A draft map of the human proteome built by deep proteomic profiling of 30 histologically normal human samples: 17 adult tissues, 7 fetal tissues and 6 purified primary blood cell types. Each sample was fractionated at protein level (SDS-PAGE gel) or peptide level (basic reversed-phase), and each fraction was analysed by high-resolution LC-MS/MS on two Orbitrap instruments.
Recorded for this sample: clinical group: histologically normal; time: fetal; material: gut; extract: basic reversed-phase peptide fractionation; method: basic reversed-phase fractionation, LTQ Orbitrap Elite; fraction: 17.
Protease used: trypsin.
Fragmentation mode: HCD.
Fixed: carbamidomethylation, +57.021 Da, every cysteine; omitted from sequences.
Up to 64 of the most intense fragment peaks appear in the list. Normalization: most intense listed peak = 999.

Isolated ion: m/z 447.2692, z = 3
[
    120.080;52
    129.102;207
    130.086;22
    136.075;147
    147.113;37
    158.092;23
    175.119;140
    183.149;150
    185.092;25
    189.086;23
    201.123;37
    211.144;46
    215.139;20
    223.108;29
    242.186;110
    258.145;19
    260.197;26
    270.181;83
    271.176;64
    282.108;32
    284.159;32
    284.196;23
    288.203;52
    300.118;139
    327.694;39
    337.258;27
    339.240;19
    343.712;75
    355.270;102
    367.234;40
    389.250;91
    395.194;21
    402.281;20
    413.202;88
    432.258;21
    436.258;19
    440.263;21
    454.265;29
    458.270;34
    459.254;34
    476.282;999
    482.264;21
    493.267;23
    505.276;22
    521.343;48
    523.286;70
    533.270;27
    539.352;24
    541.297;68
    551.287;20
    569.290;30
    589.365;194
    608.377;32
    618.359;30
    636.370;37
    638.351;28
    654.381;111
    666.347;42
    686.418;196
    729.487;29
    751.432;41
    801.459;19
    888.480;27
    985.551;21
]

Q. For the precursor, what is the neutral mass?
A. It comes to 1338.786 Da, via (m/z − 1.00728) × 3.

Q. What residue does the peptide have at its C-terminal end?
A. R = arginine.

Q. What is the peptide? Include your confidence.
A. IKLPSDPISTLR
Est. probability: 0.98
Other candidates: none close

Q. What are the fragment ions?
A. 175.119 y1, 288.203 y2, 389.250 y3, 476.282 y4, 589.365 y5, 686.418 y6, 343.712 y6²⁺, 888.480 y8, 493.267 y9²⁺, 242.186 b2, 355.270 b3, 539.352 b5, 270.181 b5²⁺, 654.381 b6, 327.694 b6²⁺, 751.432 b7, 158.092 y1-NH3, 271.176 y2-NH3, 458.270 y4-H2O, 459.254 y4-NH3, 541.297 y10-NH3²⁺, 337.258 b3-H2O, 521.343 b5-H2O, 636.370 b6-H2O, 183.149 internal-LP-CO, 185.092 internal-PS, 189.086 internal-ST, 201.123 internal-IS, 211.144 internal-LP, 215.139 internal-TL, 282.108 internal-PSD-H2O, 300.118 internal-PSD, 339.240 internal-KLP, 413.202 internal-LPSD

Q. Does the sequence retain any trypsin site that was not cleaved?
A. 1, namely after K2.

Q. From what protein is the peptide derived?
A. Sucrase-isomaltase, intestinal (SI, P14410), residues 1008 to 1019.